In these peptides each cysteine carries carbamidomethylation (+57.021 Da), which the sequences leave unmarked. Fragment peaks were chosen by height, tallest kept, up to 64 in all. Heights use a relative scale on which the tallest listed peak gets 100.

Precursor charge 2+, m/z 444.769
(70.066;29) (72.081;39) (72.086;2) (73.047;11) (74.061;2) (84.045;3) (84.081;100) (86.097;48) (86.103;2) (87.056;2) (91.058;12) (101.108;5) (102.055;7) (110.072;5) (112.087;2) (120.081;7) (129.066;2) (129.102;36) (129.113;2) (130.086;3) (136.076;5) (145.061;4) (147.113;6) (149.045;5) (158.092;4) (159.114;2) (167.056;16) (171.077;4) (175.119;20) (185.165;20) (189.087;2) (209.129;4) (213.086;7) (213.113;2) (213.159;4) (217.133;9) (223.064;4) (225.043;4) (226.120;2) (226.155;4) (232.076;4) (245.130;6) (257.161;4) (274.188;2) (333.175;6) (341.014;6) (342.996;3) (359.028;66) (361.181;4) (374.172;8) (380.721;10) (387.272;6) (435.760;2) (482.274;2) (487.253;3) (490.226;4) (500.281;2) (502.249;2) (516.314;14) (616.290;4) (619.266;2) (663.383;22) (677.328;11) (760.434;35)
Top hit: KPFEIVR (99%)
Chemical formula: C42H69N11O10
Calculated mass: 887.5229 Da
Share of listed intensity explained: 56%
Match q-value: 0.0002
Organism: Dreissena polymorpha
Neutral mass: 887.523 Da
Residues the ladder does not order: none
Ions assigned: 70.066 immonium P; 72.081 immonium V; 84.045 immonium E-H2O; 84.081 immonium K-NH3; 86.097 immonium L/I; 101.108 a1; 102.055 immonium E; 112.087 immonium R-NH3; 120.081 immonium F; 129.113 immonium R; 158.092 y1-NH3; 175.119 y1; 209.129 b2-NH3; 226.155 b2; 257.161 y2-NH3; 274.188 y2; 374.172 internal PFE; 380.721 y6^2+; 387.272 y3; 435.760 parent-H2O^2+; 487.253 internal PFEI; 516.314 y4; 663.383 y5; 760.434 y6

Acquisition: Material from Dreissena polymorpha was analysed. Digested with trypsin. Data were collected on Q Exactive HF.